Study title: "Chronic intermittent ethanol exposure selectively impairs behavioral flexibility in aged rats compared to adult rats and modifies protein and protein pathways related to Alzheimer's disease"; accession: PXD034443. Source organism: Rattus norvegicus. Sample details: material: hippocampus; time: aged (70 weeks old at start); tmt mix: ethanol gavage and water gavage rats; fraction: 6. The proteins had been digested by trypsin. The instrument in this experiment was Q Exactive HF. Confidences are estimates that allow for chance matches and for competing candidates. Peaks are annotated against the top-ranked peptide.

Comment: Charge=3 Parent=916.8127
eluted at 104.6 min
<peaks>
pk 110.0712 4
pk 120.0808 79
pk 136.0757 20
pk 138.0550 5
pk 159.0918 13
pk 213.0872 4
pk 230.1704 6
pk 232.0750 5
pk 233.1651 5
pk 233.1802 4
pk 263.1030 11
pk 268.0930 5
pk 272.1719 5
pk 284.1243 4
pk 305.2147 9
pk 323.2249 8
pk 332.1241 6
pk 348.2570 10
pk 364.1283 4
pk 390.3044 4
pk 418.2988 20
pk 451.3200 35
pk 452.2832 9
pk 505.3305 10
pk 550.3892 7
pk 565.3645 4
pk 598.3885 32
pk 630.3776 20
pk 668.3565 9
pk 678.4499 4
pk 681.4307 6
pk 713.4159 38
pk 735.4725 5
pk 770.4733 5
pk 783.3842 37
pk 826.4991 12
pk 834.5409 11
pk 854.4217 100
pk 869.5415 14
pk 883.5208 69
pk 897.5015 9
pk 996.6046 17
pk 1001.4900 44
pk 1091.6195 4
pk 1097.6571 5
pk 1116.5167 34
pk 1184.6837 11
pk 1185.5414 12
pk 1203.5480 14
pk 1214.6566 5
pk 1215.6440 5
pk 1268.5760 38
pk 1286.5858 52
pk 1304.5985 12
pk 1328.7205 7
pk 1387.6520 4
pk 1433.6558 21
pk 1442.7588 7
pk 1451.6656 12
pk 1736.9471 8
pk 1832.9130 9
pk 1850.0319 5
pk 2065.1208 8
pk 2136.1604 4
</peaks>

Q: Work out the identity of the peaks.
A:
- 451.3200: y1 +K[TMTpro]
- 598.3885: y2 +F
- 713.4159: y3 +D
- 826.4991: y4 +I
- 883.5208: y5 +G
- 996.6046: y6 +I
- 1097.6571: y7 +T
- 1184.6837: y8 +S
- 452.2832: b1 +[TMTpro]-F
- 668.3565: b3 +SE
- 783.3842: b4 +D
- 854.4217: b5 +A
- 1001.4900: b6 +F
- 1116.5167: b7 +N[Deamidated]
- 1203.5480: b8 +S
- 1304.5985: b9 +T
- 1451.6656: b10 +F
- 1185.5414: b8-H2O
- 1286.5858: b9-H2O
- 1433.6558: b10-H2O
- 263.1030: int. FN[Deamidated]
- 120.0808: imm. F
- 305.2147: tag ion

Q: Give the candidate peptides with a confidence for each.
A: [TMTpro]-FSEDAFN[Deamidated]STFISTIGIDFK[TMTpro] (99%)

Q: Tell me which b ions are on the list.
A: b1, b3, b4, b5, b6, b7, b8, b9 and b10.

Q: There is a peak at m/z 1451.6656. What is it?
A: What appears at m/z 1451.6656 is b10, namely the first 10 residues (FSEDAFNSTF), charge 1+.

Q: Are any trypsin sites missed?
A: There are none.

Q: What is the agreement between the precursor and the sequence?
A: Theory gives m/z 916.8136; the error is then -1.0 ppm.